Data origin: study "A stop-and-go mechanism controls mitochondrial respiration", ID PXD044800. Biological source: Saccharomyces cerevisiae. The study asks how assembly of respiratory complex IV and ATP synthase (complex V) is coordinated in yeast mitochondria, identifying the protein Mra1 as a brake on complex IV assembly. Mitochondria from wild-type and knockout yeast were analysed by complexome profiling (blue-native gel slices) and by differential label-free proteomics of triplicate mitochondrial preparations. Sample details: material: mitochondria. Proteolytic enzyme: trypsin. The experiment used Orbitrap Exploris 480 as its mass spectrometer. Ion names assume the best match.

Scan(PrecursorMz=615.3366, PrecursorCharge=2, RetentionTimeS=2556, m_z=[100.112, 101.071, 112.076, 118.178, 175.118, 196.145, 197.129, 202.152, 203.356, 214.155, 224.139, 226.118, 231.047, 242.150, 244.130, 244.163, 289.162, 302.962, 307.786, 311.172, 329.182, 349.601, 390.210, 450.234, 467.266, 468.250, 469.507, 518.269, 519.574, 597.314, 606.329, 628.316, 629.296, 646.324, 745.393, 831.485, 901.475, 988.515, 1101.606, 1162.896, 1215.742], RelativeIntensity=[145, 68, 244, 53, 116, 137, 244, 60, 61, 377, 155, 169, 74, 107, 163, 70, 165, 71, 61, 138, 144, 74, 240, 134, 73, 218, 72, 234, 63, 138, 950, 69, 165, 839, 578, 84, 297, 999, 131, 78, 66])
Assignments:
m/z 175.12: y1
m/z 289.16: y3
m/z 390.21: y4
m/z 518.27: y5
m/z 646.32: y6
m/z 745.39: y7
m/z 901.48: y8
m/z 988.52: y9
m/z 1101.61: y10
m/z 242.15: b2
m/z 329.18: b3
m/z 628.32: y6-H2O
m/z 629.30: y6-NH3
m/z 224.14: b2-H2O
m/z 311.17: b3-H2O
m/z 467.27: b4-H2O
m/z 468.25: b4-NH3
m/z 101.07: a1
m/z 214.16: a2
m/z 606.33: p-H2O²⁺
m/z 226.12: int. SK[Formyl]-H2O
m/z 244.13: int. SK[Formyl]
Matches:
1. QLSK[Formyl]VQQTGGR [90%]
PTMs: formylation on K4
Share of listed intensity explained: 77%
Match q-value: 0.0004
Protein's organism: Saccharomyces cerevisiae
Residues the ladder does not order: none